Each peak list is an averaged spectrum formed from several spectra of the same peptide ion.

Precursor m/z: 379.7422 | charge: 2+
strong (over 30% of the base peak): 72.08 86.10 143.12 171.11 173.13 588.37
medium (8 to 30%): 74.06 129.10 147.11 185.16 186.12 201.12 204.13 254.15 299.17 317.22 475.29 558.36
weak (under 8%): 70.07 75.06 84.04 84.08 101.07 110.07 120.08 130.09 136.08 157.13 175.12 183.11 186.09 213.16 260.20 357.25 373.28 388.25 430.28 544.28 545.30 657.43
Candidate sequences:
1. AVLSAIGK	99%
Chemical formula: C34H63N9O10; Monoisotopic mass: 757.4698 Da; Bond coverage: 6 of 7; From protein: S-adenosylmethionine synthase (metK, P0A817); Protein positions: 91-98; Taxon: Escherichia coli
Assignments: a(2) (143.12); Imm-L/I (86.10); Imm-V (72.08); int. LS-CO (173.13); y(6) (588.37); b(2) (171.11); y(2) (204.13); y(5) (475.29); y(1)-H2O (129.10); y(1) (147.11); int. LS (201.12); int. VL-CO (185.16); y(3) (317.22); y(2)-H2O (186.12); Imm-K-NH3 (84.08); y(4) (388.25); y(1)-NH3 (130.09); int. LS-H2O (183.11); int. VL (213.16)

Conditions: Organism: Escherichia coli. Fragmentation: HCD.